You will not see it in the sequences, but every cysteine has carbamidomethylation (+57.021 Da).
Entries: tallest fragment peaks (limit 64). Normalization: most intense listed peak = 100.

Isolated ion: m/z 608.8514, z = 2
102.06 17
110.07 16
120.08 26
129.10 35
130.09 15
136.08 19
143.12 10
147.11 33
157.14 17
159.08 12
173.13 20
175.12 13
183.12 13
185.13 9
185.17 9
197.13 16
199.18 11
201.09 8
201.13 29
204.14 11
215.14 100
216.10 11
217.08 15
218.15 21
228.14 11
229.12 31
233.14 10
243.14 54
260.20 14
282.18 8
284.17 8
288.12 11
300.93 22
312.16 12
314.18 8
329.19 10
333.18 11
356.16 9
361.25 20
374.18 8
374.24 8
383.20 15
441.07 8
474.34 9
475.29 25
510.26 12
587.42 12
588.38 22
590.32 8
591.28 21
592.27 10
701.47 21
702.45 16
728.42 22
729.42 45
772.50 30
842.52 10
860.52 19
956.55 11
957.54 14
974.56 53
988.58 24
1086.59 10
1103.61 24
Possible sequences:
1) LENGTDLLTLK, probability 0.99
Modified residues: none | Calculated mass: 1215.6711 Da | Protein's organism: Brochothrix thermosphacta | Precursor neutral mass: 1215.688 Da | Residues whose order the peaks leave open: G4-T5
Annotated peaks: y1 = 147.11, y2 = 260.20, y3 = 361.25, y4 = 474.34, y5 = 587.42, y6 = 702.45, y8 = 860.52, y9 = 974.56, y10 = 1103.61, b2 = 243.14, y1-H2O = 129.10, y1-NH3 = 130.09, y8-H2O = 842.52, y9-H2O = 956.55, y9-NH3 = 957.54, y10-NH3 = 1086.59, a2 = 215.14, a3 = 329.19, E immonium = 102.06

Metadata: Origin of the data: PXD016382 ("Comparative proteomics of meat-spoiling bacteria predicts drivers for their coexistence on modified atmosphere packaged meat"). Sample details: material: bacterial cells; medium: meat simulation medium; time: exponential growth phase. The protein sample was treated with trypsin for digestion. Data were collected with HCD fragmentation on Q Exactive HF-X.